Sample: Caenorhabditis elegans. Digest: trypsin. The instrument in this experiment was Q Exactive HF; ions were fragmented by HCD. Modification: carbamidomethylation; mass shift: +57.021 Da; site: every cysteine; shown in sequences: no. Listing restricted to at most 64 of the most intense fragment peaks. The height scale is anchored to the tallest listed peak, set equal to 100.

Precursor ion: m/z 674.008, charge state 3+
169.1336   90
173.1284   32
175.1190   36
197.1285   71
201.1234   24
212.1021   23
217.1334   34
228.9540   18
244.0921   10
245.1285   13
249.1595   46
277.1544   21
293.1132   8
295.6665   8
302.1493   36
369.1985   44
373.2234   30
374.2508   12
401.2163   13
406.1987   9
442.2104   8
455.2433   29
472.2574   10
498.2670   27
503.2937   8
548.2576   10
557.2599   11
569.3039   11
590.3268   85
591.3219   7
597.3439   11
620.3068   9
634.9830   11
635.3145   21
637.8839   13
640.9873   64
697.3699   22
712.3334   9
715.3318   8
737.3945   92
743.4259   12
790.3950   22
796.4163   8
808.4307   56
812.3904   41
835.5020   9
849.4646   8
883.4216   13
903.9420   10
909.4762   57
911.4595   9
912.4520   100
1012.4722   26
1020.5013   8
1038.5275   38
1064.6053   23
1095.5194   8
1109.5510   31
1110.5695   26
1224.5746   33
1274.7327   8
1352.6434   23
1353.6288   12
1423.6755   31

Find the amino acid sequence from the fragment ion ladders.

The precursor sits at m/z 674.008 with charge 3+, so the neutral mass is 2019.002 Da.

y series, read from the C-terminus, starting from water plus a proton (19.018):
y1 175.1190: +156.1012 = R
y3 374.2508: +199.1318 = a gap that could be A + K
y4 503.2937: +129.0429 = E
y5 590.3268: +87.0331 = S
y6 737.3945: +147.0677 = F
y7 808.4307: +71.0362 = A
y8 909.4762: +101.0455 = T
y9 1038.5275: +129.0513 = E
y10 1109.5510: +71.0235 = A
y11 1224.5746: +115.0236 = D
y12 1352.6434: +128.0688 = Q
y13 1423.6755: +71.0321 = A
The whole peptide (MH+) lies 596.33 above the last y ion, matching a gap that this step does not resolve

b ions in order from the N-terminus, measured from a proton (1.007):
b2 197.1285: +196.1212 = a gap that could be P + V
b? 498.2670: +301.1385 = a gap that this step does not resolve
b? 597.3439: +99.0769 = V
b? 911.4595: +314.1156 = a gap that this step does not resolve

Partial sequence: <gap 196.1212><gap 301.1385>VAQDAETAFSE<gap 199.1318>R.

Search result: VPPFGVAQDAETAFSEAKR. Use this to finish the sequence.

Gap 196.1212 -> VP (196.121)
Gap 301.1385 -> PFG (301.143)
Gap 199.1318 -> AK (199.132)
The whole peptide comes to 2019.006 Da, against 2019.002 measured.

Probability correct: 99%
Fragment ions: 175.12 y1+ | 374.25 y3+ | 503.29 y4+ | 590.33 y5+ | 295.67 y5++ | 737.39 y6+ | 369.20 y6++ | 808.43 y7+ | 909.48 y8+ | 455.24 y8++ | 1038.53 y9+ | 1109.55 y10+ | 1224.57 y11+ | 1352.64 y12+ | 1423.68 y13+ | 712.33 y13++ | 790.40 y15++ | 912.45 y17++ | 640.99 y18+++ | 197.13 b2+ | 498.27 b5+ | 597.34 b6+ | 911.46 b9+ | 1020.50 y9-H2O+ | 903.94 y17-NH3++ | 169.13 a2+ | 217.13 internal-PF-CO | 244.09 internal-QD | 245.13 internal-PF | 302.15 internal-PFG | 401.22 internal-PFGV | 472.26 internal-PFGVA | 569.30 internal-PPFGVA